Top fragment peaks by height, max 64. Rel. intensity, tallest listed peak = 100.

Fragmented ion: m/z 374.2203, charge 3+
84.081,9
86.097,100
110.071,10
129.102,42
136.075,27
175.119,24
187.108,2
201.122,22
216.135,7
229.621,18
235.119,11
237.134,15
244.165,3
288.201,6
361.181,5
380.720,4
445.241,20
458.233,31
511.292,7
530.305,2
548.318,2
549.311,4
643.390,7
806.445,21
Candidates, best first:
  VSKYNQLLR 0.99
PTMs: none
Elemental formula: C50H85N15O14
Theoretical neutral mass: 1119.6400 Da
Precursor error: -0.9 ppm
Share of listed intensity explained: 52%
Cleavages seen: 6 of 8
Source protein: Enolase (eno, Q88MF9)
Species: Pseudomonas putida
Neutral mass: 1119.639 Da
Order not shown by the fragments: N5-L7
Fragment annotation: 84.081: imm. K-NH3; 86.097: imm. L/I; 136.075: imm. Y; 175.119: y1; 187.108: b2; 216.135: int SK; 288.201: y2; 511.292: y8++; 643.390: y5; 806.445: y6

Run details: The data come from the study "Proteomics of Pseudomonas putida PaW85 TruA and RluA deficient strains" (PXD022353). Species: Pseudomonas putida KT2440. The sample: strain: PaW85 (KT2440 isogenic); material: whole cells; genotype: rluA deletion; medium: M9 glucose + casamino acids; time: mid-log phase. The enzyme used for digestion was trypsin. Mass spectrometer used: LTQ Orbitrap XL.